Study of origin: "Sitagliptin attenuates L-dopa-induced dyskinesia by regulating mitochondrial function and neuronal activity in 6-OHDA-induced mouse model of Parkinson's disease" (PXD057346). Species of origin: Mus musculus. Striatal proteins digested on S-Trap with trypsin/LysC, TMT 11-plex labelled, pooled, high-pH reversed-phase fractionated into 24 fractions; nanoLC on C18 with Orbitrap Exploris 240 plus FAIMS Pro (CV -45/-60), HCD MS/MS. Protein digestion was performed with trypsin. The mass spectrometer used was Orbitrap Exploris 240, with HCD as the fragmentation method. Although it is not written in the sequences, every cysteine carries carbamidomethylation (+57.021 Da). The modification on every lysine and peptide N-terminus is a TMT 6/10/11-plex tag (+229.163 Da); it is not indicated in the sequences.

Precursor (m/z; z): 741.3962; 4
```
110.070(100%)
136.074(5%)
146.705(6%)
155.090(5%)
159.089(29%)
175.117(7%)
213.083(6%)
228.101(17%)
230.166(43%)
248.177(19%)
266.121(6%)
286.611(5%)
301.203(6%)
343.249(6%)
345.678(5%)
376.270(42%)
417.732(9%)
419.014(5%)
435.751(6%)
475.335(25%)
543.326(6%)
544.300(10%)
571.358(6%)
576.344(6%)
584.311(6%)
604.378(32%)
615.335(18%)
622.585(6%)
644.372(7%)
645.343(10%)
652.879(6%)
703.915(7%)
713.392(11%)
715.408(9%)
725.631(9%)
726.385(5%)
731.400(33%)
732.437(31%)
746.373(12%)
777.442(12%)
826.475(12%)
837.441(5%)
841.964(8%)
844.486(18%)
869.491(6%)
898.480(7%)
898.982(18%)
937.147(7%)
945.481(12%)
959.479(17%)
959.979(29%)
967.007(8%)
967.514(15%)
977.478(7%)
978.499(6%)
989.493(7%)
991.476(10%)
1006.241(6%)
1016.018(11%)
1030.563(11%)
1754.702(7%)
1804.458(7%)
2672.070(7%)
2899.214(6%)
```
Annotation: 110.07 is H immonium | 159.09 is W immonium | 230.17 is tag ion | 343.25 is b1 | 376.27 is y1 | 543.33 is b3 | 576.34 is y3 | 584.31 is b8++ | 644.37 is b4 | 652.88 is y7++ | 713.39 is b5-H2O | 731.40 is b5 | 826.48 is b6-H2O | 844.49 is b6 | 898.48 is y11++ | 967.01 is y12++ | 967.51 is y12++ isotope | 1030.56 is b7
Call: LAETSLWHNEFTKEELAEK (0.99)
Mods: only the fixed ones; Chemical formula: C126[13C]12H215N28[15N]3O40; Theoretical neutral mass: 2961.6056 Da; Precursor mass error: -16.8 ppm; Bonds covered: 10 of 18; Species: Mus musculus; Measured neutral mass: 2961.556 Da